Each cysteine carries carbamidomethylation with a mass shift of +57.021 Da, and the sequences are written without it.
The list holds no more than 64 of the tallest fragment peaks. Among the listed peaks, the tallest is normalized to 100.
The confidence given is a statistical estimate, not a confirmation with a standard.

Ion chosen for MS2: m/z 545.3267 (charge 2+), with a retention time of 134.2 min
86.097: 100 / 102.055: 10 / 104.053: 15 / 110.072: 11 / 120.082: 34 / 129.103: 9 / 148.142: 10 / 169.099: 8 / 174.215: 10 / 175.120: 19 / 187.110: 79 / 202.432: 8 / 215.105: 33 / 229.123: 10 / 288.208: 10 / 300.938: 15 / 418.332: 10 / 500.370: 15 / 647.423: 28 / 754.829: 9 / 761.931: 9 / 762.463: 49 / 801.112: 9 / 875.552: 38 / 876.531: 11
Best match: DVIDFLVLR (99%)
Modified residues: none
Formula: C51H84N12O14
Calculated monoisotopic mass: 1088.6230 Da
Mass error: +14.5 ppm
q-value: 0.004
Precursor neutral mass: 1088.639 Da
Peptide ends: one end was not made by the enzyme
Order not shown by the fragments: D1-V2, L6-V7
Marked peaks:
  86.097 imm. L/I
  120.082 imm. F
  175.120 y(1)+
  187.110 a(2)+
  215.105 b(2)+
  229.123 int. ID
  288.208 y(2)+
  500.370 y(4)+
  647.423 y(5)+
  762.463 y(6)+
  875.552 y(7)+

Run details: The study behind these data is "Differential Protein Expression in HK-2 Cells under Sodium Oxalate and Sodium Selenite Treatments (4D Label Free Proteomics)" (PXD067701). organism=Homo sapiens. Sample conditions: strain: HK-2; material: cells. Protein cleavage by trypsin. MS instrument: Q Exactive | fragmentation: HCD.